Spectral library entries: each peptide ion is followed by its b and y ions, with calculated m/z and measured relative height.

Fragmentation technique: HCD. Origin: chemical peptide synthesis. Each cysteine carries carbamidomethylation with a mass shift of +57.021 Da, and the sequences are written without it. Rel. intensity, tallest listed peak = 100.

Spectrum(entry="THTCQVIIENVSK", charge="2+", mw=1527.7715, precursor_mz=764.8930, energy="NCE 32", mzs=np.array([147.11, 234.14, 239.11, 333.21, 447.26, 576.30, 727.32, 802.47, 840.40, 953.49, 1290.67]), intensities=np.array([25, 26, 100, 13, 27, 18, 26, 19, 21, 18, 50]), annotation=["y1", "y2", "b2", "y3", "y4", "y5", "b6", "y7", "b7", "b8", "y11"])

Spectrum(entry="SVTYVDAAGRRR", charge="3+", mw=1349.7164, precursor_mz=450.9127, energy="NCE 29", mzs=np.array([175.12, 187.11, 272.67, 288.16, 308.19, 331.22, 343.71, 401.23, 450.76, 532.29, 582.82, 588.81, 632.35]), intensities=np.array([7, 15, 1, 3, 1, 1, 12, 6, 24, 24, 100, 1, 1]), annotation=["y1", "b2", "y4++", "b3", "y5++", "y2", "y6++", "y7++", "y8++", "y9++", "y10++", "b11++", "y11++"])

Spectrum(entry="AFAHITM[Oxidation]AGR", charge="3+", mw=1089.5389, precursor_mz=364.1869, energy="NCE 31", mzs=np.array([175.12, 219.11, 232.14, 303.18, 401.21, 427.21, 436.72, 450.21, 551.26, 664.34, 801.40]), intensities=np.array([71, 24, 32, 70, 43, 8, 16, 24, 100, 90, 9]), annotation=["y1", "b2", "y2", "y3", "y7++", "b4", "y8++", "y4", "y5", "y6", "y7"])

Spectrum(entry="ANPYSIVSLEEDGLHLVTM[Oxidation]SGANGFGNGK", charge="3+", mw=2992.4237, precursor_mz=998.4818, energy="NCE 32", mzs=np.array([147.11, 186.09, 204.13, 283.14, 318.18, 347.17, 375.20, 522.27, 579.29, 693.33, 821.39, 838.41, 908.42, 960.45, 1024.97, 1081.51, 1125.03, 1156.51, 1174.56, 1231.10, 1255.57, 1274.62, 1356.15, 1404.68]), intensities=np.array([46, 80, 21, 21, 24, 19, 39, 27, 53, 40, 44, 27, 30, 18, 24, 38, 100, 69, 73, 31, 33, 68, 15, 26]), annotation=["y1", "b2", "y2", "b3", "y3", "y7++", "y4", "y5", "y6", "y7", "y9", "y17++", "y10", "y19++", "y20++", "y21++", "y22++", "y12", "y23++", "y24++", "y13", "y25++", "y26++", "y27++"])

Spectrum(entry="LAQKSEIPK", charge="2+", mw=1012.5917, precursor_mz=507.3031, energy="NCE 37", mzs=np.array([147.11, 185.13, 244.17, 313.19, 357.25, 450.76, 573.32, 657.36, 701.42, 770.44]), intensities=np.array([53, 16, 100, 8, 7, 9, 10, 30, 17, 10]), annotation=["y1", "b2", "y2", "b3", "y3", "y8++", "y5", "b6", "y6", "b7"])

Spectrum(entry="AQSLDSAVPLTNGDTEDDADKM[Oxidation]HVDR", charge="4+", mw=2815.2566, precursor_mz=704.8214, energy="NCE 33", mzs=np.array([175.12, 200.10, 287.14, 290.15, 389.21, 400.22, 401.21, 494.24, 515.25, 526.27, 551.75, 602.28, 673.31, 673.32, 682.30, 715.32, 724.31, 772.38, 781.82, 801.40, 867.36, 917.88, 974.42, 987.47, 1022.95, 1217.52]), intensities=np.array([64, 88, 28, 23, 18, 8, 12, 17, 19, 39, 16, 17, 69, 69, 91, 9, 45, 33, 16, 30, 55, 100, 34, 21, 92, 10]), annotation=["y1", "b2", "b3", "y2", "y3", "b4", "y6++", "y8++", "b5", "y4", "y9++", "b6", "y5", "b7", "y18+++", "y19+++", "y12++", "b8", "y13++", "y6", "y15++", "y16++", "y17++", "y8", "y18++", "y10"])

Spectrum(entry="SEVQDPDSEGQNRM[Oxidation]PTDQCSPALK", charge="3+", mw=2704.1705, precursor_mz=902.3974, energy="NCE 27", mzs=np.array([217.08, 316.15, 428.29, 444.21, 558.77, 559.24, 767.36, 803.41, 831.39, 859.90, 924.42, 967.94, 987.39, 1025.45, 1073.98, 1116.54, 1131.49, 1195.52, 1245.06]), intensities=np.array([52, 21, 6, 7, 3, 17, 6, 8, 5, 13, 2, 11, 3, 4, 100, 6, 45, 18, 6]), annotation=["b2", "b3", "y4", "b4", "y10++", "b5", "y13++", "y7", "y14++", "y15++", "y16++", "y17++", "b9", "y18++", "y19++", "y10", "y20++", "y21++", "y22++"])

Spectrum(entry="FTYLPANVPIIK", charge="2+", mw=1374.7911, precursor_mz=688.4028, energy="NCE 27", mzs=np.array([147.11, 249.12, 260.20, 373.28, 412.19, 426.27, 470.33, 482.81, 525.27, 564.34, 569.40, 622.32, 683.45, 693.36, 754.48, 851.53, 906.47, 964.62, 1116.61, 1127.68, 1228.73]), intensities=np.array([1, 8, 1, 1, 21, 19, 17, 4, 6, 1, 1, 1, 2, 1, 3, 100, 1, 10, 1, 10, 1]), annotation=["y1", "b2", "y2", "y3", "b3", "y8++", "y4", "y9++", "b4", "y10++", "y5", "b5", "y6", "b6", "y7", "y8", "b8", "y9", "b10", "y10", "y11"])

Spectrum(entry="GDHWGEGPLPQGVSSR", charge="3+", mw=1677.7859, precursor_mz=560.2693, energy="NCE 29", mzs=np.array([175.12, 262.15, 310.11, 317.17, 349.18, 365.70, 370.14, 418.67, 448.25, 470.76, 475.21, 496.19, 499.27, 505.27, 523.74, 553.22, 587.77, 633.33, 682.26, 730.38, 739.28, 836.33, 843.47, 949.42]), intensities=np.array([3, 1, 4, 1, 5, 100, 1, 28, 4, 1, 7, 4, 1, 34, 1, 2, 1, 15, 6, 59, 18, 2, 2, 25]), annotation=["y1", "y2", "b3", "y6++", "y3", "y7++", "b7++", "b8++", "y4", "y9++", "b9++", "b4", "y10++", "y5", "b10++", "b5", "b11++", "y6", "b6", "y7", "b7", "b8", "y8", "b9"])